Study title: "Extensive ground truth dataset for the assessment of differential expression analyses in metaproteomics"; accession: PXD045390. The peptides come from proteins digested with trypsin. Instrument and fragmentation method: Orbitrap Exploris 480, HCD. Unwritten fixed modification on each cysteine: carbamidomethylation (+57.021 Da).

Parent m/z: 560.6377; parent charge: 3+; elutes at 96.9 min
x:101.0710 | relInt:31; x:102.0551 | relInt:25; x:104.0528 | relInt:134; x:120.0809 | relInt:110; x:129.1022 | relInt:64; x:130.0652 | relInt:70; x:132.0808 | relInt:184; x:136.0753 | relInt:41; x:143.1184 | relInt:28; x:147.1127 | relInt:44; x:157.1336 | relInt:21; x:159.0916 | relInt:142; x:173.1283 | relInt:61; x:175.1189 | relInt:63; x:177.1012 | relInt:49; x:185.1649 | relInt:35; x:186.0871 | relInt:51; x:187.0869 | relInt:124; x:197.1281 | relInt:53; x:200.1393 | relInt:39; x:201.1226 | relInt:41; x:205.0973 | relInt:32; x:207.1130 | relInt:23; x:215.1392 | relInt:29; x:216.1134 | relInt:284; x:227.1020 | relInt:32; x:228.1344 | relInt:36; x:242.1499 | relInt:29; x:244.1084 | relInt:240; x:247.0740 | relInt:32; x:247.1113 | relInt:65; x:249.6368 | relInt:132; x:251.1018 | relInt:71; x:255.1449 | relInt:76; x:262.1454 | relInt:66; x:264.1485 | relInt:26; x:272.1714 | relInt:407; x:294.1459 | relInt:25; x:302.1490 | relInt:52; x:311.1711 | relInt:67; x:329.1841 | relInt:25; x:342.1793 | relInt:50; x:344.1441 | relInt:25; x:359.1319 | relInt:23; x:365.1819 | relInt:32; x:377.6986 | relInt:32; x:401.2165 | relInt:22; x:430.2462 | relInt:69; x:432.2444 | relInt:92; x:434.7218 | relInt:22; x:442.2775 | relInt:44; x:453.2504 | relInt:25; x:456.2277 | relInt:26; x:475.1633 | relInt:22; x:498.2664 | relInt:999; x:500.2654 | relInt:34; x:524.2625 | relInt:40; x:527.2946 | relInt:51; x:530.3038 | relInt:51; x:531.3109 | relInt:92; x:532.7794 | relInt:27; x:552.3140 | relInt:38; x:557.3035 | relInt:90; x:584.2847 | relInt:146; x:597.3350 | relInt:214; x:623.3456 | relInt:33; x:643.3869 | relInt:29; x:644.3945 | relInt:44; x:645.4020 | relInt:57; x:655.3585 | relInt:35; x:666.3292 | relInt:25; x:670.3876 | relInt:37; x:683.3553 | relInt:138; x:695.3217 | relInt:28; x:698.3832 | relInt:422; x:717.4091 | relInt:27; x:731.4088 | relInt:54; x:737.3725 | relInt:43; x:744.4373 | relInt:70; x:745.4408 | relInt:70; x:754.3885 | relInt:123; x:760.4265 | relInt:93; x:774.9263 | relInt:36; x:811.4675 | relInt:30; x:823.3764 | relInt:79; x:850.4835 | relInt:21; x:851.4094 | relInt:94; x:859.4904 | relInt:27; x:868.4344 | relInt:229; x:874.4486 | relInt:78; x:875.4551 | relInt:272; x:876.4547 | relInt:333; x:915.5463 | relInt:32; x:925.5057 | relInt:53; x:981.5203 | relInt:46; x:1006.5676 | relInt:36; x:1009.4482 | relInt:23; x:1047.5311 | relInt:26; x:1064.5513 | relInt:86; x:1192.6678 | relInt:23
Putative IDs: {"MPLNQVANITVPEPR via the M+1 peak": "90%"}
Theoretical neutral mass: 1677.8872 Da; Share of listed intensity explained: 49%; Observed mass: 1678.891 Da (M+1 peak); Order not fixed by the main ion series: M1-N4
What each peak is: 101.0710 imm(Q), 102.0551 imm(E), 104.0528 imm(M), 173.1283 int(TV-CO), 175.1189 y1, 186.0871 int(AN), 197.1281 int(VP), 200.1393 int(LN-CO), 201.1226 int(TV), 215.1392 int(IT), 227.1020 int(PE), 228.1344 int(LN), 249.6368 y4 2+, 255.1449 y2-NH3, 272.1714 y2, 311.1711 int(NIT-H2O), 329.1841 int(NIT), 342.1793 int(NQV), 401.2165 y3, 456.2277 b4, 498.2664 y4, 552.3140 int(PLNQV), 584.2847 b5, 597.3350 y5, 655.3585 a6, 666.3292 b6-NH3, 683.3553 b6, 698.3832 y6, 754.3885 b7, 811.4675 y7, 851.4094 b8-NH3, 868.4344 b8, 925.5057 y8, 981.5203 b9, 1064.5513 b10-H2O
Further peaks fit a co-eluting peptide: GWDDIVGIDK (2+), giving 147.1127 y1, 244.1084 b2, 359.1319 b3, 432.2444 y4, 531.3109 y5, 644.3945 y6, 874.4486 y8